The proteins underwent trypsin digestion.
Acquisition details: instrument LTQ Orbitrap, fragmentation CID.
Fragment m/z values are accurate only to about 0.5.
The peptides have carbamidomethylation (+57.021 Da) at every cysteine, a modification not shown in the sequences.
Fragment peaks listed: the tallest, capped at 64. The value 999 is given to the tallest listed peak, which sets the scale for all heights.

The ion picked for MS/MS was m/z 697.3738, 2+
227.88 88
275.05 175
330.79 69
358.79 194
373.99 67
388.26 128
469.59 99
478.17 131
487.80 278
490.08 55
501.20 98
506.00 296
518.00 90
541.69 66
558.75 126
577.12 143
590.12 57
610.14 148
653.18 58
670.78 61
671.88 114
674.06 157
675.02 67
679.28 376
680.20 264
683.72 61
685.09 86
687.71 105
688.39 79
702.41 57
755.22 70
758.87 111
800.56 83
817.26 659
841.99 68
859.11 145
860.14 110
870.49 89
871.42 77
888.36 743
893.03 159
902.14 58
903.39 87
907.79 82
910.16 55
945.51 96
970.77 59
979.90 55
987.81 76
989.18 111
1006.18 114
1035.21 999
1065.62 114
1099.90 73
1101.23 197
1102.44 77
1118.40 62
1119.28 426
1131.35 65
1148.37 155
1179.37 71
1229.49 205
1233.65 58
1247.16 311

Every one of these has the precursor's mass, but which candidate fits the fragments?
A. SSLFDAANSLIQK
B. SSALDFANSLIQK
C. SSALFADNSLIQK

SSALFADNSLIQK, listed as C. How many b and y ions match? 9 for A, 13 for B and 17 for C.

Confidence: secure
Fragment annotation: 227.88 -> b3-H2O | 275.05 -> y2 | 358.79 -> b4 | 388.26 -> y3 | 478.17 -> a5 | 501.20 -> y4 | 506.00 -> b5 | 518.00 -> y9^2+ | 577.12 -> b6 | 610.14 -> y11^2+ | 674.06 -> b7-H2O | 675.02 -> b7-H2O M+1 | 685.09 -> y6-NH3 | 817.26 -> y7 | 888.36 -> y8 | 893.03 -> b9 | 989.18 -> b10-NH3 | 1006.18 -> b10 | 1035.21 -> y9 | 1101.23 -> b11-H2O | 1119.28 -> b11 | 1131.35 -> y10-NH3 | 1148.37 -> y10 | 1229.49 -> b12-H2O | 1247.16 -> b12